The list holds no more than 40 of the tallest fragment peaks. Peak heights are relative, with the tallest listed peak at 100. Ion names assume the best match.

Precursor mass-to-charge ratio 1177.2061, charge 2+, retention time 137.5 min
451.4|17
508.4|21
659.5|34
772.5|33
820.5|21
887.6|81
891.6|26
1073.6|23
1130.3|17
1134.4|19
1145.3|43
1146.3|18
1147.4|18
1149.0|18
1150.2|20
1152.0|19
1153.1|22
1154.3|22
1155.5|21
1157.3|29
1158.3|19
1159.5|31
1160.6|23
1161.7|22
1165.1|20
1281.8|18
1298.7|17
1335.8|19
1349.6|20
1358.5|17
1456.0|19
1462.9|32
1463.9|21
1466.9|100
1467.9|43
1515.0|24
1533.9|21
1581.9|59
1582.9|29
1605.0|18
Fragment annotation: 451.4 y1 +K[+304.2071]; 508.4 y2 +G; 820.5 y5 +AQL; 891.6 y6 +A; 1466.9 y11; 1581.9 y12 +N[+0.9840]; 659.5 b4; 772.5 b5 +L; 887.6 b6 +N[+0.9840]; 1073.6 b8 +GE; 1462.9 b11 +YLL; 1533.9 b12 +A; 1605.0 b13 +A; 1463.9 b11 isotope; 1467.9 y11 isotope; 1582.9 y12 isotope
First choice: [+304.2071]-GLALLN[+0.9840]GEYLLAAQLGK[+304.2071]
Conf.: 0.99
Also possible: none close
PTMs: a TMTpro tag on the N-terminus, deamidation on N6 and a TMTpro tag on K17
Formula: C96[13C]14H183N21[15N]4O30
Calculated monoisotopic mass: 2352.3914 Da
Mass error: +2.7 ppm
Share of listed intensity explained: 53%
Bonds covered: 9 of 16
Taxon: Homo sapiens
Precursor neutral mass: 2352.398 Da
Residues whose order the peaks leave open: G1-L4, G7-E8, Y9-L11, Q14-L15

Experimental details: This sample is of Homo sapiens origin. Conditions of this sample: strain: HEK293T; material: cultured cells; extract: AHA-labelled newly synthesized proteins, streptavidin enrichment. Protease used: trypsin. Peptides were fragmented with CID and the spectra were recorded on Orbitrap Fusion Lumos. Fragment m/z values are accurate only to about 0.5.